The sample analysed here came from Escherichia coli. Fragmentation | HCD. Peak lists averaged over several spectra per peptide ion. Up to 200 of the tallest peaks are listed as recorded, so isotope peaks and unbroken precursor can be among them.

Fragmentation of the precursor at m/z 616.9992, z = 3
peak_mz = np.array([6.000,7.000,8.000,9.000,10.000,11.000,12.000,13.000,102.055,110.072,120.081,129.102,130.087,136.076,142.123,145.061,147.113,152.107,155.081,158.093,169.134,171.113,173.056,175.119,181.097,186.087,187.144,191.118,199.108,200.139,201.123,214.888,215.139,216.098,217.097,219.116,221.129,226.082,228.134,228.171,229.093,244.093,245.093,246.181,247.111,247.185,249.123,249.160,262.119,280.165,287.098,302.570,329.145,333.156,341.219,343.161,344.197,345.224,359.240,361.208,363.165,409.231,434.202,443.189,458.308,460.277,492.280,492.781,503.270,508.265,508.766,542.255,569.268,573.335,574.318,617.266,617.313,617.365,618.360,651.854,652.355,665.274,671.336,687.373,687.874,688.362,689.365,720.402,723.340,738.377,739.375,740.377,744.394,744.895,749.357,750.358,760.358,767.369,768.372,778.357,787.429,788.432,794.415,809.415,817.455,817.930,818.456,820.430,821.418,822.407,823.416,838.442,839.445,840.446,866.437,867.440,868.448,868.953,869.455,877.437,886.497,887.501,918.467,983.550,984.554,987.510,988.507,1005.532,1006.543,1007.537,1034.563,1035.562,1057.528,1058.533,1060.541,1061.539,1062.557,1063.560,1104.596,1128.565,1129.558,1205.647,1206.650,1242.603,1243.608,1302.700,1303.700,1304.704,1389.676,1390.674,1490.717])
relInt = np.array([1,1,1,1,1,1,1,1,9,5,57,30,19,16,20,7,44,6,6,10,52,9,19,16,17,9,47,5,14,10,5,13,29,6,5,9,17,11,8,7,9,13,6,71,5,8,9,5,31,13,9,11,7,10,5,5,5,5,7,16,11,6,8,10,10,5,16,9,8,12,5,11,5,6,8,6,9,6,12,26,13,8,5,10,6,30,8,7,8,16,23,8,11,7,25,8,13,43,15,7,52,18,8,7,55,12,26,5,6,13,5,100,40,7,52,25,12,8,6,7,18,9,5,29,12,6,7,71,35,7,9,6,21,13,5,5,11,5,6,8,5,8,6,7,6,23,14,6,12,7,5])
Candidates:
#1 ITFNAPTVPVVNNVDVK plus a sodium ion in place of a proton (+21.982 Da), site not determined, probability 99%
From protein: Malonyl CoA-acyl carrier protein transacylase (fabD, P0AAI9)
Protein positions: 219-235
Peak identities:
imm(F): 120.08
y1-18: 129.10
y1-17: 130.09
y1: 147.11
a2: 187.14
b2: 215.14
y2-18: 228.17
y2: 246.18
y2 isotope: 247.19
internal FNA: 333.16
b3-18: 344.20
internal TFN: 363.17
internal TFNA: 434.20
y9(2+): 503.27
y12(2+): 651.85
y12(2+) isotope: 652.36
y13(2+): 687.37
y13(2+) isotope: 687.87
y14(2+): 744.39
y14(2+) isotope: 744.90
y7: 809.42
y15(2+): 817.93
y9-17: 988.51
y9: 1005.53
y9 isotope: 1006.54
y9 2nd isotope: 1007.54
y10: 1104.60
y11: 1205.65
y11 isotope: 1206.65
y12: 1302.70
y12 isotope: 1303.70
y12 2nd isotope: 1304.70